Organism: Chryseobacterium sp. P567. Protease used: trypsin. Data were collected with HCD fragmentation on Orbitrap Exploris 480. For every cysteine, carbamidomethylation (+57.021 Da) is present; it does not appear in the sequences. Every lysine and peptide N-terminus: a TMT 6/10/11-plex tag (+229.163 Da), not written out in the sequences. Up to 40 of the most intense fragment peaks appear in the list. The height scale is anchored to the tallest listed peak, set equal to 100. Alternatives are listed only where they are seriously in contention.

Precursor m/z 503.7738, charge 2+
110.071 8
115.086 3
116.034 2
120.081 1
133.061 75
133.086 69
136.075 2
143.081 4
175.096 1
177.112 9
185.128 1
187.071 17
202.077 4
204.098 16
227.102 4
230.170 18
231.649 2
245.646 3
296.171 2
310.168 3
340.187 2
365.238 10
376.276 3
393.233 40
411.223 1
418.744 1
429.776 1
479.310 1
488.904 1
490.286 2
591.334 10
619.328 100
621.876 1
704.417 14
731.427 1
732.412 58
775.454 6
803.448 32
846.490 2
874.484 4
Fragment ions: y1 = 133.061; y2 = 204.098; b1 = 393.233; b2 = 490.286; b3 = 619.328; b4 = 732.412; b5 = 803.448; b6 = 874.484; y1-NH3 = 116.034; y2-NH3 = 187.071; a1 = 365.238; a3 = 591.334; a4 = 704.417; a5 = 775.454; a6 = 846.490; AA-CO internal = 115.086; AA internal = 143.081; IA internal = 185.128; PE internal = 227.102; PEI internal = 340.187; PEIA internal = 411.223; imm. Y = 136.075; cleaved tag = 230.170
Likeliest peptide: YPEIAAN
Confidence in the match: 0.99
Other possibilities: none
PTMs: only the fixed ones; Molecular formula: C43[13C]4H72N9[15N]O14; Precursor mass error: -0.4 ppm; Matched intensity: 79%; Cleavages seen: 6 of 6; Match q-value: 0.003; Measured neutral mass: 1005.533 Da; Specificity: one end was not made by the enzyme; Residues the ladder does not order: none